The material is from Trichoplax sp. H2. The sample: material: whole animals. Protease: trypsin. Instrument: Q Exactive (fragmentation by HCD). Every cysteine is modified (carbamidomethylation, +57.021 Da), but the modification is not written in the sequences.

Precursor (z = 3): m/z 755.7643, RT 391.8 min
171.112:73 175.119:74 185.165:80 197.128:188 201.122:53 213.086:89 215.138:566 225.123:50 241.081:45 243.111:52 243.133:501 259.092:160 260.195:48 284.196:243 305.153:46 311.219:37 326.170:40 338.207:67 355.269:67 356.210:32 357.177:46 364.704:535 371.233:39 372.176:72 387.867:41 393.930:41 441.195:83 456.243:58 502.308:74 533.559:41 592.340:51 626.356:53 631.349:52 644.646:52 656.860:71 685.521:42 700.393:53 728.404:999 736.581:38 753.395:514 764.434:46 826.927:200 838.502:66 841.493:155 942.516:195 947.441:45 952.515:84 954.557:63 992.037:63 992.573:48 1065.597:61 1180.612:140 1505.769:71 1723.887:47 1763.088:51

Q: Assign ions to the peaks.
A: 728.404 y6, 364.704 y6^2+, 284.196 b3, 841.493 y7, 502.308 y4, 175.119 y1, 171.112 b2, 372.176 int. EEL, 838.502 b8, 954.557 y8, 1065.597 y9-H2O, 456.243 int. LVDQ, 626.356 b6, 631.349 y5, 357.177 int. DQL

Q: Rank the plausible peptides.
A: LGLVDQLVSKEELLPEAQKR (0.99)

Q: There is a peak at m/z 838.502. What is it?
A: m/z 838.502 is b8: the first 8 residues (LGLVDQLV), charge 1+.

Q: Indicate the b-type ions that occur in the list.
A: b2, b3, b6 and b8.

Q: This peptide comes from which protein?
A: Enoyl-CoA delta isomerase 1, mitochondrial (TRIADDRAFT_60851, B3S9B9, Trichoplax adhaerens), residues 181 to 200.

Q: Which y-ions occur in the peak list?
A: y1, y4, y5, y6, y7 and y8.